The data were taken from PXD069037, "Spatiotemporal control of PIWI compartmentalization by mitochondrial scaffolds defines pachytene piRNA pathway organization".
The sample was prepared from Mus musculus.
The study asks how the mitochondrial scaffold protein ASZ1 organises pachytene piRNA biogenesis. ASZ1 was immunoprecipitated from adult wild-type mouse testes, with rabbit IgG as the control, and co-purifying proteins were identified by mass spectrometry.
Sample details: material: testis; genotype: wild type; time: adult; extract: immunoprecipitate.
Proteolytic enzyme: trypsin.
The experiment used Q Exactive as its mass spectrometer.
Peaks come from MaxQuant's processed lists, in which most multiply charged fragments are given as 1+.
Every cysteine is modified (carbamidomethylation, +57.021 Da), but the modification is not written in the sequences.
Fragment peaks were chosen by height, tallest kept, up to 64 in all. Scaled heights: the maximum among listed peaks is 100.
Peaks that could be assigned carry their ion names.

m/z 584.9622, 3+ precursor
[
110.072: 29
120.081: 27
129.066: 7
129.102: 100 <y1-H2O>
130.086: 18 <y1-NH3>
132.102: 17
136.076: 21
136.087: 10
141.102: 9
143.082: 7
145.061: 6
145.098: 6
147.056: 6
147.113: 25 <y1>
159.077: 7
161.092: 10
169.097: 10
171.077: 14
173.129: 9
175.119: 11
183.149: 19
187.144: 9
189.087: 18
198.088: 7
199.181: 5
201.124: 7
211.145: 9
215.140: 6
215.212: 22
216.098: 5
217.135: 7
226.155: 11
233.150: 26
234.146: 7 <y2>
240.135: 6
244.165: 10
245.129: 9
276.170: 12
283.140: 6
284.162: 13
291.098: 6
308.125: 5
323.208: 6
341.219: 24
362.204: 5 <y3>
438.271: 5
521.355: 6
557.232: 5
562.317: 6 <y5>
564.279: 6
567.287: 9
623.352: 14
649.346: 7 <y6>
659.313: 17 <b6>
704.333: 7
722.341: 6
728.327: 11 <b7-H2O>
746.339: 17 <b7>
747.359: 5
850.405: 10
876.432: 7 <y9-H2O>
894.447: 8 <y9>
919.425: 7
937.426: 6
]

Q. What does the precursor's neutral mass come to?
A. Taking the proton mass 1.00728 off the m/z and then multiplying by 3 gives 1751.865 Da.

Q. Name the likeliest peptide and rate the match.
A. RAQSTDSLGTSSSLQSK [0.99]